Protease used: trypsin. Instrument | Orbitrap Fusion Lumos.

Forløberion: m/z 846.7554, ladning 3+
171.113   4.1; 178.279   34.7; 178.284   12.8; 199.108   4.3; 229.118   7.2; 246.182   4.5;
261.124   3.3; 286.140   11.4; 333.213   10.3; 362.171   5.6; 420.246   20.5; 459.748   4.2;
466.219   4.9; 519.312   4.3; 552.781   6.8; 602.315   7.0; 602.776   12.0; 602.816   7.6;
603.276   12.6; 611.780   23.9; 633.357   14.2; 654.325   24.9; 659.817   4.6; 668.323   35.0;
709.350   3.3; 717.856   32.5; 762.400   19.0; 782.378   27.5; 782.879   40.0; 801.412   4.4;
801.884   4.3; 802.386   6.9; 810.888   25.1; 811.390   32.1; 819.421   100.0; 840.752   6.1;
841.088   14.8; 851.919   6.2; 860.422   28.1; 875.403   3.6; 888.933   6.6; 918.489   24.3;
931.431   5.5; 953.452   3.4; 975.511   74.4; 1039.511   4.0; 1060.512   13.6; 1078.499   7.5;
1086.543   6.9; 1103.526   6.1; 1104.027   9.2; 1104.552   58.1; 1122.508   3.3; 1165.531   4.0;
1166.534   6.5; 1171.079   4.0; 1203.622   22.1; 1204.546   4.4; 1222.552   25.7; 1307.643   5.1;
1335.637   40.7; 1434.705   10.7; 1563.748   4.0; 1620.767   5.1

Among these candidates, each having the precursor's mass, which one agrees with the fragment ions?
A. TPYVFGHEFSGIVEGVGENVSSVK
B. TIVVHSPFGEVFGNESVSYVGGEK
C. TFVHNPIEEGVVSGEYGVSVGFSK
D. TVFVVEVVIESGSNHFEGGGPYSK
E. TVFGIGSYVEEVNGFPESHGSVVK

A, TPYVFGHEFSGIVEGVGENVSSVK.

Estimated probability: 99%
Fragment ions: 171.11 -> a2+; 199.11 -> b2+; 229.12 -> internal-VE; 246.18 -> y2+; 261.12 -> internal-PY; 286.14 -> internal-VEG; 333.21 -> y3+; 362.17 -> b3+; 420.25 -> y4+; 459.75 -> y9++; 466.22 -> b8++; 519.31 -> y5+; 552.78 -> y11++; 602.32 -> y12++; 602.78 -> b11-H2O++; 602.82 -> y12++ isotope; 603.28 -> b11-H2O++ isotope; 611.78 -> b11++; 633.36 -> y6+; 668.32 -> b12++; 717.86 -> b13++; 762.40 -> y7+; 782.38 -> b14++; 782.88 -> b14++ isotope; 801.41 -> y8-H2O+; 801.88 -> b15-H2O++; 802.39 -> b7+; 810.89 -> b15++; 811.39 -> b15++ isotope; 819.42 -> y8+; 840.75 -> prec-H2O+++; 841.09 -> prec-H2O+++ isotope; 860.42 -> b16++; 888.93 -> b17++; 918.49 -> y9+; 931.43 -> b8+; 953.45 -> b18++; 975.51 -> y10+; 1039.51 -> y20++; 1078.50 -> b9+; 1086.54 -> y11-H2O+; 1103.53 -> b21++; 1104.03 -> b21++ isotope; 1104.55 -> y11+; 1165.53 -> b10+; 1203.62 -> y12+; 1204.55 -> b11-H2O+; 1222.55 -> b11+; 1307.64 -> a12+; 1335.64 -> b12+; 1434.71 -> b13+; 1563.75 -> b14+; 1620.77 -> b15+